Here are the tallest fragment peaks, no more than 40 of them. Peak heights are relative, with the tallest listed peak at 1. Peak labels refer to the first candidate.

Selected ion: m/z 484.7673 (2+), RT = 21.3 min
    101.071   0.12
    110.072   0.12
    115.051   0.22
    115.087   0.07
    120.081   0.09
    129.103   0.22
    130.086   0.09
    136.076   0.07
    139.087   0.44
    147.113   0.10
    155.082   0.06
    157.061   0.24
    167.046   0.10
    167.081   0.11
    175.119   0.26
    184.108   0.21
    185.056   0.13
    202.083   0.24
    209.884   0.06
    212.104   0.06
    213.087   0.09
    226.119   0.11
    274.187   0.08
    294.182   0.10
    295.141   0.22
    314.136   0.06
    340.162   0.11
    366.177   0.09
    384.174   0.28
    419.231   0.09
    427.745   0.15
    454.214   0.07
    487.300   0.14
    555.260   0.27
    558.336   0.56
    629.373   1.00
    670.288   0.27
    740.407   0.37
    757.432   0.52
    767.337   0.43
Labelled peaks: [(101.071, "Q immonium"), (115.051, "b1"), (175.119, "y1"), (184.108, "a2"), (212.104, "b2"), (226.119, "internal PQ"), (274.187, "y2"), (340.162, "b3"), (419.231, "y8-NH3^2"), (427.745, "y8^2"), (487.300, "y4"), (558.336, "y5"), (629.373, "y6"), (740.407, "y7-NH3"), (757.432, "y7")]
Likeliest peptide: [Carbamidomethyl]-GPQAANVVR
Match confidence: 85%
Close rivals: anything else, probability 15%
Precursor error: +0.1 ppm
Intensity explained: 50%
Cleavages seen: 7 of 8
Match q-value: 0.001
Source protein: Cold shock protein CspB (cspB, Q18BL9)
Position in protein: 57-65
Species: Clostridioides difficile
Precursor neutral mass: 967.520 Da

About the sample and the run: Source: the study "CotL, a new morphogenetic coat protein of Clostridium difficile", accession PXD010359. The sample was taken from Clostridioides difficile 630. Protease: trypsin. Note that the data were acquired on Q Exactive HF with HCD fragmentation.